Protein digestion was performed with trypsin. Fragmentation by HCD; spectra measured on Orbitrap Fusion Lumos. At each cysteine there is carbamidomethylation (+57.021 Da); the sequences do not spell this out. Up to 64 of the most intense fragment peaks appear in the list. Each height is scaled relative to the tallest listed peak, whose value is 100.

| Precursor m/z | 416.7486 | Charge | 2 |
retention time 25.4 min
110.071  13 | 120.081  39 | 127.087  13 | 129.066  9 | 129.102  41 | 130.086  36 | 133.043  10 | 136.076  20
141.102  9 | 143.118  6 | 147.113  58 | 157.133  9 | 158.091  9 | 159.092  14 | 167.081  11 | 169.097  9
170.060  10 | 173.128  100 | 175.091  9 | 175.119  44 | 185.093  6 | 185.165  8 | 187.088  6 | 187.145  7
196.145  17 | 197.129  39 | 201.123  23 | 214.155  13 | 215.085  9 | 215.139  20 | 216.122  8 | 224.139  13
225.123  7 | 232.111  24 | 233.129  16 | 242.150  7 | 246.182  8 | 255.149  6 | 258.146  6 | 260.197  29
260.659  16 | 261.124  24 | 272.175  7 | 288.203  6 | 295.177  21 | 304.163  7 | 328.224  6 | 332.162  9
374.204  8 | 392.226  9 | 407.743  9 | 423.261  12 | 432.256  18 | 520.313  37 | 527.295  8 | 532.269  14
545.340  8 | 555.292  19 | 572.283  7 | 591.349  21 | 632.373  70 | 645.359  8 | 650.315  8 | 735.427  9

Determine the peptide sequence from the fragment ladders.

In neutral form, the 2+ precursor at m/z 416.7486 has a mass of 831.483 Da.

y ions: C-terminus first, starting mass water plus a proton (19.018):
y1 147.113: +128.095 = K
y2 260.197: +113.084 = L/I
y3 423.261: +163.064 = Y
y4 520.313: +97.052 = P
y5 591.349: +71.036 = A
MH+ exceeds the last y ion by 241.14, corresponding to a gap that may be L/I + Q (this step gives no order)

These steps get as far as {241.14}APYLK, leaving the gaps open. Leu and Ile weigh the same, so both are written L.

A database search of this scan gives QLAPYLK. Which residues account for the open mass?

- QL: calculated 241.143, observed 241.14
Total: 831.485 Da calculated, 831.483 Da from the precursor.

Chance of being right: 0.99
Peaks accounted for: {"y1-H2O": 129.10, "y1-NH3": 130.09, "imm. Y": 136.08, "y1": 147.11, "a2": 214.16, "b2-H2O": 224.14, "b2-NH3": 225.12, "b2": 242.15, "y2": 260.20, "y4 2+": 260.66, "b3-H2O": 295.18, "internal APY": 332.16, "internal PYL": 374.20, "b4-H2O": 392.23, "precursor-H2O 2+": 407.74, "y3": 423.26, "y4": 520.31, "b5-H2O": 555.29, "y5": 591.35}